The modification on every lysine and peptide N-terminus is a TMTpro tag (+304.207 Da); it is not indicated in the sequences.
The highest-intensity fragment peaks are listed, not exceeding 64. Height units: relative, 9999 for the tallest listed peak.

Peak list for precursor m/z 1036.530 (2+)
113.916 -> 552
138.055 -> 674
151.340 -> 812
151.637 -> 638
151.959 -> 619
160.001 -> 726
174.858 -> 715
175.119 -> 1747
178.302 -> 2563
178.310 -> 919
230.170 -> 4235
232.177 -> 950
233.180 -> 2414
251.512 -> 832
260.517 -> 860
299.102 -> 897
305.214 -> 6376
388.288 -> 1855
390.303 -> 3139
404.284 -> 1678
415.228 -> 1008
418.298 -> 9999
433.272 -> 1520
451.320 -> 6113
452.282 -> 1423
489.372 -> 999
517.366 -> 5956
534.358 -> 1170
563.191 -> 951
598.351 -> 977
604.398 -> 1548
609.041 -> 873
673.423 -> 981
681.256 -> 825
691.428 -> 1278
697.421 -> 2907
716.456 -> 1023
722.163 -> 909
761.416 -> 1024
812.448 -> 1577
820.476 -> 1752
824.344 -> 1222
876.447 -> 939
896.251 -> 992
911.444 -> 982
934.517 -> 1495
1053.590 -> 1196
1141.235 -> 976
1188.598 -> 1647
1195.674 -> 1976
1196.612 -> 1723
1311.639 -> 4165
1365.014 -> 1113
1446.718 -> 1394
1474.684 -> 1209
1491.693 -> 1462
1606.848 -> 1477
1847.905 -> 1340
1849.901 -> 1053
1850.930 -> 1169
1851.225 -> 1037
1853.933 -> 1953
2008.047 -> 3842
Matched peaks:
y1 +K: 451.320
y2 +M[Oxidation]: 598.351
y3 +Y: 761.416
y4 +D: 876.447
b1 +L: 418.298
b2 +V: 517.366
b3 +S: 604.398
b4 +S: 691.428
b5 +E: 820.476
b6 +N: 934.517
b8 +FD: 1196.612
b9 +D: 1311.639
b10 +Y: 1474.684
y2-CH4SO: 534.358
y3-CH4SO: 697.421
y4-CH4SO: 812.448
y10-CH4SO: 1491.693
b4-H2O: 673.423
a1: 390.303
a2: 489.372
whole tag: 305.214
First choice: LVSSENFDDYM[Oxidation]K - high
PTMs: oxidation on M11 | Theoretical neutral mass: 2071.0429 Da | Share of listed intensity explained: 51% | Cleavages seen: 10 of 11 | Protein: Fatty acid-binding protein, adipocyte (Fabp4, P04117) | Residues: 11-22 | Taxon: Mus musculus | Precursor neutral mass: 2071.045 Da

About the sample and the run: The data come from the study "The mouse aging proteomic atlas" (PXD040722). Material from Mus musculus was analysed. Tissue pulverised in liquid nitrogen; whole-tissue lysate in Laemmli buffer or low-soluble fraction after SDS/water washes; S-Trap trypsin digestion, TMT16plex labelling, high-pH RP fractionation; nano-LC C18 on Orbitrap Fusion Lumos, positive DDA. Sample conditions: strain: C57BL/6J; genotype: wild type; mixed in run: ages 6, 15, 24 and 30 months. Digestion protease: trypsin. Instrument: Orbitrap Fusion Lumos.